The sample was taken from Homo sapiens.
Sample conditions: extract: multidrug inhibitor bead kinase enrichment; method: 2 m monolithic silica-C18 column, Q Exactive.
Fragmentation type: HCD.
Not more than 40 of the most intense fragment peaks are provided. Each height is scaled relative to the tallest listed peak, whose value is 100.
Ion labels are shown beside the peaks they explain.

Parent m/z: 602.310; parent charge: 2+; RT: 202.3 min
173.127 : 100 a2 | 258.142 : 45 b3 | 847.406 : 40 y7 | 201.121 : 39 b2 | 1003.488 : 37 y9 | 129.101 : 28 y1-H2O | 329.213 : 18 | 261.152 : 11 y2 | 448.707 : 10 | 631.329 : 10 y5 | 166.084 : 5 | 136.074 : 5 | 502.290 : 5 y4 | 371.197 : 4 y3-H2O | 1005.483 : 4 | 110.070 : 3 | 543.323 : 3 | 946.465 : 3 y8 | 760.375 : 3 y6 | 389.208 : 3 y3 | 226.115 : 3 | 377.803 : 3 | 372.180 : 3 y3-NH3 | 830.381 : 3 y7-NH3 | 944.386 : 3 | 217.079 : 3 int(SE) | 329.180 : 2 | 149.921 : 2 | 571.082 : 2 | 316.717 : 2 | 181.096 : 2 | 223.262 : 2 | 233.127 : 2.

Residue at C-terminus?
That is lysine (K).

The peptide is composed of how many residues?
The peptide is 11 residues long.

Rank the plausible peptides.
SLGVSEELQNK
Assignment confidence: 99%

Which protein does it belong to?
Tyrosine-protein kinase Mer (MERTK, Q12866), residues 566 to 576.

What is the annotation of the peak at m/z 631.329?
m/z 631.329 is y5: the last 5 residues (ELQNK), charge 1+.

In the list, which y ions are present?
y2, y3, y4, y5, y6, y7, y8 and y9.